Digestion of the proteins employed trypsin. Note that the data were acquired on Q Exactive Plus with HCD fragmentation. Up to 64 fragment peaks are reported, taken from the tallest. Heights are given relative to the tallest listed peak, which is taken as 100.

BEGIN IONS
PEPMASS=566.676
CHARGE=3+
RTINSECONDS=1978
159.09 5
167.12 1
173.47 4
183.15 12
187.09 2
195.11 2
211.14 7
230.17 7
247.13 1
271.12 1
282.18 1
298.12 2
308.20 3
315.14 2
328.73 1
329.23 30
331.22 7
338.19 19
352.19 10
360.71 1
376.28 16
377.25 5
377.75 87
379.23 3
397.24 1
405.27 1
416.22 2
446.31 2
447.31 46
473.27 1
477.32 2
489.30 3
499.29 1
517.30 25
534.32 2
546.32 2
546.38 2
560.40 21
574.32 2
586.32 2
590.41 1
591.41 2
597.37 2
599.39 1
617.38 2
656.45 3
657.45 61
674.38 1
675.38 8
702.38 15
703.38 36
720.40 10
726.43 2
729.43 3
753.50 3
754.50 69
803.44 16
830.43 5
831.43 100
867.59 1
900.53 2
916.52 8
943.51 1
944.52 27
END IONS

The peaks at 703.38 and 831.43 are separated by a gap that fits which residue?
Observed difference: 128.05. Matching residue: glutamine (Q). Residue mass: 128.06.

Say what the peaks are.
376.28 [y1], 447.31 [y2], 560.40 [y3], 657.45 [y4], 329.23 [y4 2+], 754.50 [y5], 377.75 [y5 2+], 867.59 [y6], 331.22 [b1], 517.30 [b2], 703.38 [b3], 831.43 [b4], 944.52 [b5], 499.29 [b2-H2O], 489.30 [a2], 675.38 [a3], 803.44 [a4], 916.52 [a5], 167.12 [int PP-CO], 183.15 [int IP-CO], 195.11 [int PP], 211.14 [int IP], 282.18 [int PIA], 308.20 [int IPP], 315.14 [int WQ], 379.23 [int PPIA], 159.09 [W immonium], 230.17 [tag ion]

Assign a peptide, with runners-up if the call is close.
[+229.1629]-TWWQIPPIAK[+229.1629]
Confidence in the match: 0.99